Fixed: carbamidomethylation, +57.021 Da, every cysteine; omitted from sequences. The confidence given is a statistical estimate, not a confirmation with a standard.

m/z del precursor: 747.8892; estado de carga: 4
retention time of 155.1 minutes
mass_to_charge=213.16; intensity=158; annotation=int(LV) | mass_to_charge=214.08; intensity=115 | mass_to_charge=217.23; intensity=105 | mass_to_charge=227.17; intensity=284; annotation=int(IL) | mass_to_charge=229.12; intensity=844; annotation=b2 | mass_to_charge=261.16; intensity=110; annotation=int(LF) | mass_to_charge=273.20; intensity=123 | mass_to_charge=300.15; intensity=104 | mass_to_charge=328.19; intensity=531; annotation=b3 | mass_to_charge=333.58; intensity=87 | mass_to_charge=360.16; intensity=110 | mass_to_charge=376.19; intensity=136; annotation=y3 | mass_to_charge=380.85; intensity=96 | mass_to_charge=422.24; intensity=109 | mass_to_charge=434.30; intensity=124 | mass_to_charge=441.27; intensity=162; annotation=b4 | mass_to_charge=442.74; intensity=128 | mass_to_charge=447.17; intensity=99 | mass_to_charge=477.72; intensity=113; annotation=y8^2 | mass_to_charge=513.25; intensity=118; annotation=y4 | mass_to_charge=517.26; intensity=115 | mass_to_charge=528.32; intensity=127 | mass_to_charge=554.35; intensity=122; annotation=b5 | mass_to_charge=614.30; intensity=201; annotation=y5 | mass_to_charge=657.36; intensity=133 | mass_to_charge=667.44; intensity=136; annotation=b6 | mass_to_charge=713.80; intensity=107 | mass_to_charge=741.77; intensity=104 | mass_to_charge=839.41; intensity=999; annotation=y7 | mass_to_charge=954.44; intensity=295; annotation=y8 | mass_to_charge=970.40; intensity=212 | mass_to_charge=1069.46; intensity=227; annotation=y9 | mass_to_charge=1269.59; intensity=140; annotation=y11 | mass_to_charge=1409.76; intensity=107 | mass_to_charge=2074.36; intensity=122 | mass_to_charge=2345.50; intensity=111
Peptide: DLVILLFETALLSSGFSLDDPQTHSNR
Match confidence: 90%
Mods: none
Chemical formula: C133H210N34O44
Monoisotopic mass: 2987.5240 Da
Mass error: +1.2 ppm
Intensity explained: 66%
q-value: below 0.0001
Order not fixed by the main ion series: D1-L2, F7-F16, S17-L18, P21-Q22, S25-R27

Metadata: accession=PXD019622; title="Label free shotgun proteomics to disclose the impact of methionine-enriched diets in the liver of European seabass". The specimen is from Dicentrarchus labrax. Experimental condition: material: liver; time: 85 days of feeding. Proteolysis: trypsin. Instrument of acquisition: Q Exactive.